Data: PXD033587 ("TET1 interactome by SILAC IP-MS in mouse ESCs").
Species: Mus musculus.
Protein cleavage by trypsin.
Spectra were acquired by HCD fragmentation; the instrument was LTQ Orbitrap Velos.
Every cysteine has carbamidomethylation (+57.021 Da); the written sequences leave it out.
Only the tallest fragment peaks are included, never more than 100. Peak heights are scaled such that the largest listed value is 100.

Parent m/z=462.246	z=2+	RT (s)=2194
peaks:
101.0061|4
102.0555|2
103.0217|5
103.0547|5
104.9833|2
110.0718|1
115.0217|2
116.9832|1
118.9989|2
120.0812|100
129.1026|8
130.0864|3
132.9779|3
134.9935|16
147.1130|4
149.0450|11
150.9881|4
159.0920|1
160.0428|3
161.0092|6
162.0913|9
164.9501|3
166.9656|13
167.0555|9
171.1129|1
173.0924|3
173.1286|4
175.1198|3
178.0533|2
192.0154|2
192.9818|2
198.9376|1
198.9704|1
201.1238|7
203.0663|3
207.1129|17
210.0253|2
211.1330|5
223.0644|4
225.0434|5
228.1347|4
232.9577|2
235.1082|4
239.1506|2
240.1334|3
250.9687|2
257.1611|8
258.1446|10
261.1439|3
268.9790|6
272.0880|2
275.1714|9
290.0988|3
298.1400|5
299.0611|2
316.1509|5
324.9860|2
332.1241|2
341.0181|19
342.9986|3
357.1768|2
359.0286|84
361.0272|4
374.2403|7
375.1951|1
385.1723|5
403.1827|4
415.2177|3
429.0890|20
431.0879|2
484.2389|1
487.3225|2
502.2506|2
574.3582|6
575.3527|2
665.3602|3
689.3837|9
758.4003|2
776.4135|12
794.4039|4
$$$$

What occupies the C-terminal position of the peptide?
Lysine, written K.

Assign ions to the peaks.
120.08 = Imm-F, 129.10 = y_1-18, 130.09 = y_1-17, 147.11 = y_1, 207.11 = a_2, 235.11 = b_2, 257.16 = y_2-18, 258.14 = y_2-17, 272.09 = int. SDS-18, 275.17 = y_2, 290.10 = int. SDS, 298.14 = int. DSL-18, 316.15 = int. DSL, 332.12 = b_3-18, 374.24 = y_3, 403.18 = int. SDSL, 415.22 = int. DSLV, 487.32 = y_4, 574.36 = y_5, 689.38 = y_6, 758.40 = y_7-18, 776.41 = y_7

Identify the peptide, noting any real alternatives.
FSDSLVQK (high, 99%)